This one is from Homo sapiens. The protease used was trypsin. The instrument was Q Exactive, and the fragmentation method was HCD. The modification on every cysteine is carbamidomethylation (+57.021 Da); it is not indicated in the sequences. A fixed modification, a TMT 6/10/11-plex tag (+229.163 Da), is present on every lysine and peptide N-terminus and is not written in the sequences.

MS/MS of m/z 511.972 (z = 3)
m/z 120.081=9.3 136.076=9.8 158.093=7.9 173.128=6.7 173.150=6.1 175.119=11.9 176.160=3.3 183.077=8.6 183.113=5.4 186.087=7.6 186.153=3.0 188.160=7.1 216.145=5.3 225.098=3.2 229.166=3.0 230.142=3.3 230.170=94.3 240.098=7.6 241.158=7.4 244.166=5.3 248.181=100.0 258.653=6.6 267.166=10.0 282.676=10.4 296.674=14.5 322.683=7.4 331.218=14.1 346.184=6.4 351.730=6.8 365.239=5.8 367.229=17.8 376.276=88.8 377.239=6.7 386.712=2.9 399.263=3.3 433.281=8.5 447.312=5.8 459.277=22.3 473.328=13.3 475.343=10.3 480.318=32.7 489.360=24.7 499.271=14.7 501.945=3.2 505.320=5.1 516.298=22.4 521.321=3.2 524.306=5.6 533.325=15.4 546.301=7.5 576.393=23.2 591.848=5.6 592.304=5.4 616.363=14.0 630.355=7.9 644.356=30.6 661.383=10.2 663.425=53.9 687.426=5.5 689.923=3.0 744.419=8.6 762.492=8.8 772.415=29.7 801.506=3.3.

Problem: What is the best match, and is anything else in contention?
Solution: TQGQQVSSLK
Match confidence: 99%

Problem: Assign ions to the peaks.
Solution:
| m/z | ion |
|---|---|
| 230.170 | intact tag |
| 331.218 | b1 |
| 376.276 | y1 |
| 459.277 | b2 |
| 489.360 | y2 |
| 499.271 | b3-NH3 |
| 516.298 | b3 |
| 576.393 | y3 |
| 616.363 | a4 |
| 644.356 | b4 |
| 663.425 | y4 |
| 744.419 | a5 |
| 762.492 | y5 |
| 772.415 | b5 |

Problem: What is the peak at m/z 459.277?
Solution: The ion b2 accounts for m/z 459.277: the first 2 residues (TQ), charge 1+.

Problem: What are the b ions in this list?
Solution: b1, b2, b3, b4 and b5.

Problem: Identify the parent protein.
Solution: Enhancer of mRNA-decapping protein 3 (EDC3, Q96F86), residues 388 to 397.